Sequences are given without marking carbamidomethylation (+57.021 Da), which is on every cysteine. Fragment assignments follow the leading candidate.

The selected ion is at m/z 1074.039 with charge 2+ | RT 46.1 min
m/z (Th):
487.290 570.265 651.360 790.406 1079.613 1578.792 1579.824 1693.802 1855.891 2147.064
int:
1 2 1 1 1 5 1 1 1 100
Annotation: 487.290: y5; 1079.613: y10; 1578.792: y14; 2147.064: precursor
Candidates:
* (-17.03)-QLTQDPWTDITSKYPVGSK - 0.60
* something unlisted - 0.40
Precursor neutral mass: 2146.063 Da

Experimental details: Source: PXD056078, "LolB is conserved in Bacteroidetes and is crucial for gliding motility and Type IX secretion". Source organism: Flavobacterium johnsoniae. Cleavage enzyme: trypsin. Source instrument: timsTOF Pro.